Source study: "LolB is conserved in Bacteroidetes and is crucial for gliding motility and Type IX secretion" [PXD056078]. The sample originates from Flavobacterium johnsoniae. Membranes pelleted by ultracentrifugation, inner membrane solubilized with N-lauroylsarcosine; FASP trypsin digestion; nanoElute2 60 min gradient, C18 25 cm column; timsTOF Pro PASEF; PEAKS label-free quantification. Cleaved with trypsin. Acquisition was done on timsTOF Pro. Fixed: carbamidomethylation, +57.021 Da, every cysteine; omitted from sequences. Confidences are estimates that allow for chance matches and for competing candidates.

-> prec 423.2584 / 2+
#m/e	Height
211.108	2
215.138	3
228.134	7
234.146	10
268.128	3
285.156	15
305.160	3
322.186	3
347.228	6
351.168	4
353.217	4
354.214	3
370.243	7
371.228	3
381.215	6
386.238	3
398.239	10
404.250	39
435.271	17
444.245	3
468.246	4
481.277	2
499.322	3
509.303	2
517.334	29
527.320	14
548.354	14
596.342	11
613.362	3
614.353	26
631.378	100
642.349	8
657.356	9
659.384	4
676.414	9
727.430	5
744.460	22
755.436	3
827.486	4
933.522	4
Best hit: TLNIGISK
Confidence: near certain, 99%
PTMs: none; Chemical formula: C37H68N10O12; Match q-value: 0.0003; Source protein: Outer membrane protein beta-barrel domain-containing protein (Fjoh_0417, A5FMW9); Position in protein: 165-172
Peak annotations: 234.146 y2, 347.228 y3, 404.250 y4, 517.334 y5, 631.378 y6, 744.460 y7, 215.138 b2, 386.238 y4-H2O, 499.322 y5-H2O, 613.362 y6-H2O, 614.353 y6-NH3, 727.430 y7-NH3, 481.277 b5-H2O, 228.134 int. LN, 285.156 int. NIG, 371.228 int. IGIS, 398.239 int. LNIG